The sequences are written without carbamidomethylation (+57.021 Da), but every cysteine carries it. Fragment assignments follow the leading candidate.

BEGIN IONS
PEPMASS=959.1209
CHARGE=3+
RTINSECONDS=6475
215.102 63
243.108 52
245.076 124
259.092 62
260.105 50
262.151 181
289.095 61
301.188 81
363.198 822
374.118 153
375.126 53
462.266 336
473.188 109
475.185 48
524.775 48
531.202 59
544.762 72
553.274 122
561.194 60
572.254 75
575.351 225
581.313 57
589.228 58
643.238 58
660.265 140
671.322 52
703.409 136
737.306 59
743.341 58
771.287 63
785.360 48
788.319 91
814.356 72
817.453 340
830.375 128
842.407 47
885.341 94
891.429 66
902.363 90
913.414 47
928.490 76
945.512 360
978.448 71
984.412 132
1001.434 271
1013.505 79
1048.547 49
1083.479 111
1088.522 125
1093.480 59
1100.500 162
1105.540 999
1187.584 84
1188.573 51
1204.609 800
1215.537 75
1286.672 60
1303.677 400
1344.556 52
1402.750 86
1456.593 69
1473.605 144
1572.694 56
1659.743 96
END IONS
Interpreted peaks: y2 (262.151); y3 (363.198); y4 (462.266); y5 (575.351); y6 (703.409); y7 (817.453); y8 (945.512); y9 (1105.540); y9(2+) (553.274); y10 (1204.609); y11 (1303.677); y12 (1402.750); b2 (215.102); b4 (475.185); b5 (589.228); b6 (660.265); b8 (788.319); b9 (902.363); b10 (1001.434); b11 (1100.500); b12 (1215.537); b14 (1473.605); b15 (1572.694); y8-NH3 (928.490); y9-NH3 (1088.522); y9-NH3(2+) (544.762); y10-NH3 (1187.584); b6-NH3 (643.238); b9-NH3 (885.341); b10-NH3 (984.412); b11-NH3 (1083.479); b14-NH3 (1456.593); int(QN) (243.108); int(DE) (245.076); int(EE) (259.092); int(VC) (260.105); int(CQ) (289.095); int(DEE) (374.118); int(VDEE) (473.188)
Possible identities:
  VDMENAGANVVDEEVVVCQNQLVTSR (99%)
Modifications: only the fixed ones
Monoisotopic mass: 2874.3488 Da
Matched intensity: 82%
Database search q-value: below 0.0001
From protein: YfkM (BATR1942_01500, A0ABM5LTU7)
Measured neutral mass: 2874.341 Da

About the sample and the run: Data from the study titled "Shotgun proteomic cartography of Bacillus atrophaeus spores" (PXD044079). Source organism: Bacillus atrophaeus ATCC 9372. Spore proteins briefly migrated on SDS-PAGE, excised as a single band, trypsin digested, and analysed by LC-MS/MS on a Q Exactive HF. Sample details: strain: ATCC 9372; material: spores; extract: SDS-PAGE single band, trypsin digest. Digestion: trypsin. Acquired on Q Exactive HF.